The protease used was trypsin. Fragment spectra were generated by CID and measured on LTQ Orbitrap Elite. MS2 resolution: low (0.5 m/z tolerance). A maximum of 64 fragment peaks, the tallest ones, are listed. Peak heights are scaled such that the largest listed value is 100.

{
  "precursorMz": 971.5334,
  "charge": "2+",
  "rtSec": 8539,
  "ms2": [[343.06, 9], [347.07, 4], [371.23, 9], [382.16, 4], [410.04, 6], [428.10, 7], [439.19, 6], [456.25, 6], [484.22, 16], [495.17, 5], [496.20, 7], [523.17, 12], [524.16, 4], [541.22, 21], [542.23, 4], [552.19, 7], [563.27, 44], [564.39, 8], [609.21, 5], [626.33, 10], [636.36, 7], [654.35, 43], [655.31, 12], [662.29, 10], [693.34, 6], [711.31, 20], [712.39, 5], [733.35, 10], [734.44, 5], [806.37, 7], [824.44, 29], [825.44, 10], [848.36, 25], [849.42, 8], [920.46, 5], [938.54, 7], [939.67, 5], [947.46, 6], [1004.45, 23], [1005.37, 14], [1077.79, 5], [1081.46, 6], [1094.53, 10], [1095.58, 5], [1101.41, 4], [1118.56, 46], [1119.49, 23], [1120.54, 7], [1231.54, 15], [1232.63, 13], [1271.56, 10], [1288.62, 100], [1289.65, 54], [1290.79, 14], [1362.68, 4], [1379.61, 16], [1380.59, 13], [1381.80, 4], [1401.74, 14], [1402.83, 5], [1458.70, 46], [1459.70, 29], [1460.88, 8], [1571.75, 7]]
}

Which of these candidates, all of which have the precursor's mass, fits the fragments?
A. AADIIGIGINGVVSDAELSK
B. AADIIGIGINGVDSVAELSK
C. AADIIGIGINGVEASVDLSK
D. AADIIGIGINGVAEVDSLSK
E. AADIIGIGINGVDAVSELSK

AADIIGIGINGVDAVSELSK, listed as E. How many b and y ions match? 19 for A, 19 for B, 19 for C, 18 for D and 22 for E.

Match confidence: almost certain, 99%
Marked peaks:
m/z 347.07: y3
m/z 563.27: y5
m/z 662.29: y6
m/z 733.35: y7
m/z 848.36: y8
m/z 947.46: y9
m/z 1004.45: y10
m/z 1118.56: y11
m/z 1231.54: y12
m/z 1288.62: y13
m/z 1401.74: y14
m/z 1458.70: y15
m/z 1571.75: y16
m/z 371.23: b4
m/z 484.22: b5
m/z 541.22: b6
m/z 654.35: b7
m/z 711.31: b8
m/z 824.44: b9
m/z 938.54: b10
m/z 1094.53: b12
m/z 1379.61: b15
m/z 1101.41: y11-NH3
m/z 1271.56: y13-NH3
m/z 523.17: b6-H2O
m/z 636.36: b7-H2O
m/z 693.34: b8-H2O
m/z 806.37: b9-H2O
m/z 920.46: b10-H2O
m/z 1362.68: b15-NH3
m/z 343.06: a4
m/z 456.25: a5
m/z 626.33: a7
m/z 542.23: b6 M+1
m/z 564.39: y5 M+1
m/z 655.31: b7 M+1
m/z 712.39: b8 M+1
m/z 734.44: y7 M+1
m/z 825.44: b9 M+1
m/z 849.42: y8 M+1
m/z 939.67: b10 M+1
m/z 1005.37: y10 M+1
m/z 1095.58: b12 M+1
m/z 1119.49: y11 M+1
m/z 1232.63: y12 M+1
m/z 1289.65: y13 M+1
m/z 1380.59: b15 M+1
m/z 1402.83: y14 M+1
m/z 1459.70: y15 M+1